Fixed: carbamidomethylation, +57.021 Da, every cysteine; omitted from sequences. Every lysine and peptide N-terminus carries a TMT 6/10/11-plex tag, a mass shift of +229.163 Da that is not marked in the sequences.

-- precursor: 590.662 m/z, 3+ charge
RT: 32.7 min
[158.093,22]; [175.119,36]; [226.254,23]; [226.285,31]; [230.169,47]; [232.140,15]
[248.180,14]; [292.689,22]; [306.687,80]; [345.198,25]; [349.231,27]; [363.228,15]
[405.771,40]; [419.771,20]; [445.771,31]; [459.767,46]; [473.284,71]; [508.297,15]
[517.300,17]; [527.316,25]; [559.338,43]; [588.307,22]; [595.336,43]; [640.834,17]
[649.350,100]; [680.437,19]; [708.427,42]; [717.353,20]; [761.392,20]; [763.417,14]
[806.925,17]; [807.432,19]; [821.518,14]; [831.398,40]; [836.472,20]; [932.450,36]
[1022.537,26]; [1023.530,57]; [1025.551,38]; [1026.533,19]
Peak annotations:
175.119	y1+
232.140	y2+
473.284	y4+
588.307	y5+
717.353	y6+
831.398	y7+
932.450	y8+
306.687	b3++
363.228	b4++
419.771	b5++
527.316	b7++
649.350	b9++
158.093	y1-NH3+
595.336	b3-NH3+
708.427	b4-NH3+
821.518	b5-NH3+
640.834	b9-NH3++
230.169	tag ion
Top candidate: RPELLTNEDLQGR, secure
Modified residues: only the fixed ones; Molecular formula: C72[13C]4H129N22[15N]O25; Theoretical neutral mass: 1768.9635 Da; Intensity explained: 53%; Backbone bonds with an ion: 9 of 12; Protein's organism: Homo sapiens; Neutral mass: 1768.964 Da

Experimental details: Organism(s): Homo sapiens. Conditions of this sample: strain: SaOS-2; material: osteosarcoma cells; tmt mix: MST4 overexpression and empty vector control, three replicates each. Digestion was done with trypsin. Spectra were recorded on Orbitrap Fusion using HCD fragmentation.